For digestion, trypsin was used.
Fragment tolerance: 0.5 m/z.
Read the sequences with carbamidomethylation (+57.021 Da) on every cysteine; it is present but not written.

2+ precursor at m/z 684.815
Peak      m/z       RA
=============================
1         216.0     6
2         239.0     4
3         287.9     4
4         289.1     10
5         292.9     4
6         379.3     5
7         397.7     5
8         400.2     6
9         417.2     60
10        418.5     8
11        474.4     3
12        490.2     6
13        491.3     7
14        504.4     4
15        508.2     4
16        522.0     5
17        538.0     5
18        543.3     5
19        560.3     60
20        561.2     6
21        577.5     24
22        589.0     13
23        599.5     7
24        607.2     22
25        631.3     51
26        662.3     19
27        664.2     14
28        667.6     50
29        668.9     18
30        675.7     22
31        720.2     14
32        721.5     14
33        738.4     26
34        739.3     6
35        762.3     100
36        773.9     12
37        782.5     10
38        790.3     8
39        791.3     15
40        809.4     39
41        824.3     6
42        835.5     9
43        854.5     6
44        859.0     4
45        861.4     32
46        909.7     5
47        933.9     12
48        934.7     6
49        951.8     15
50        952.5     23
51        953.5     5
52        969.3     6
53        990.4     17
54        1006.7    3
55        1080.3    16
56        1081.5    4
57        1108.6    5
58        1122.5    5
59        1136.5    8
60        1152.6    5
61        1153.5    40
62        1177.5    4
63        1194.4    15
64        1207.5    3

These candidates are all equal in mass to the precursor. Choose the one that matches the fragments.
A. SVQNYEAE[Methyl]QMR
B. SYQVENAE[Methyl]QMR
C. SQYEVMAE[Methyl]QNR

It is C, SQYEVMAE[Methyl]QNR. The b and y ion matches total 3 for A, 7 for B and 18 for C.

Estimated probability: 90%
Fragment assignments: [(289.1, "y2"), (417.2, "y3"), (560.3, "y4"), (631.3, "y5"), (762.3, "y6"), (861.4, "y7"), (990.4, "y8"), (1153.5, "y9"), (577.5, "y9^2+"), (216.0, "b2"), (379.3, "b3"), (508.2, "b4"), (607.2, "b5"), (738.4, "b6"), (809.4, "b7"), (952.5, "b8"), (1080.3, "b9"), (1194.4, "b10"), (400.2, "y3-NH3"), (543.3, "y4-NH3"), (1136.5, "y9-NH3"), (490.2, "b4-H2O"), (491.3, "b4-NH3"), (720.2, "b6-H2O"), (791.3, "b7-H2O"), (1177.5, "b10-NH3"), (675.7, "precursor-H2O^2+"), (561.2, "y4 M+1"), (739.3, "b6 M+1"), (953.5, "b8 M+1"), (1081.5, "b9 M+1")]